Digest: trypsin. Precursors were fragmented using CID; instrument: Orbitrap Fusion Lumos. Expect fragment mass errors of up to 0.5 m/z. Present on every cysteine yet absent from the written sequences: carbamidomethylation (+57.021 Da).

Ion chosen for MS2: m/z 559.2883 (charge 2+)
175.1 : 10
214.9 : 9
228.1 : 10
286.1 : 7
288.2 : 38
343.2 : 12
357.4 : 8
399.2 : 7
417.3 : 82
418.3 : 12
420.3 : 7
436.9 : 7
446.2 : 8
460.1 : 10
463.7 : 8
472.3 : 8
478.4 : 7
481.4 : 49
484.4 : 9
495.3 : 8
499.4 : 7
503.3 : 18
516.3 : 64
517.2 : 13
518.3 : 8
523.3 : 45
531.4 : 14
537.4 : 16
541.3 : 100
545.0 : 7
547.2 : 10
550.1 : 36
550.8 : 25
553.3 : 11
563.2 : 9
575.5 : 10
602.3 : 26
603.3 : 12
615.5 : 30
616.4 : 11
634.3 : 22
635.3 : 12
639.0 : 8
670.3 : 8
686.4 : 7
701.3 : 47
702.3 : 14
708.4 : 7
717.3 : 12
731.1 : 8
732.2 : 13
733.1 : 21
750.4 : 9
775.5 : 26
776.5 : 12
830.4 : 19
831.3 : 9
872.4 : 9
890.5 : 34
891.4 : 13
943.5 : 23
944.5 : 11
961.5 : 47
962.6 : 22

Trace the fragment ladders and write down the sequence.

For the precursor at m/z 559.2883 in charge state 2+, the neutral mass is 1116.562 Da.

y ladder (C-terminus first), start = water + proton (19.018):
y1 175.1: +156.1 = R
y2 288.2: +113.1 = L/I
y3 417.3: +129.1 = E
y4 516.3: +99.0 = V
y5 615.5: +99.2 = V
y6 775.5: +160.0 = C(+57.02)
y7 890.5: +115.0 = D
y8 961.5: +71.0 = A
The last y ion falls 156.1 short of MH+, which corresponds to a gap that could be R, or G + V

Start at 1.007 (a proton) and follow the b series from the N-terminus:
b 228.1: +227.1 = a gap that could be A + R, or K/Q + V, or L/I + N
b 343.2: +115.1 = D
b 503.3: +160.1 = C(+57.02)
b 602.3: +99.0 = V
b 701.3: +99.0 = V
b 830.4: +129.1 = E
b 943.5: +113.1 = L/I
MH+ - H2O - last b ion: 156.1 = R

Partial sequence: (156.1 Da)ADCVVELR. Any L could be I.

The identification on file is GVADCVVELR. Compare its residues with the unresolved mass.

156.1: GV, 156.090 by calculation
The peptide's calculated mass is 1116.560 Da.

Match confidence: 0.99
Annotation: 175.1 = y1 | 288.2 = y2 | 417.3 = y3 | 516.3 = y4 | 615.5 = y5 | 775.5 = y6 | 890.5 = y7 | 961.5 = y8 | 481.4 = y8++ | 228.1 = b3 | 343.2 = b4 | 503.3 = b5 | 602.3 = b6 | 701.3 = b7 | 830.4 = b8 | 943.5 = b9 | 399.2 = y3-H2O | 499.4 = y4-NH3 | 872.4 = y7-H2O | 550.1 = precursor-H2O++ | 418.3 = y3 13C | 517.2 = y4 13C | 603.3 = b6 13C | 616.4 = y5 13C | 702.3 = b7 13C | 776.5 = y6 13C | 831.3 = b8 13C | 891.4 = y7 13C | 962.6 = y8 13C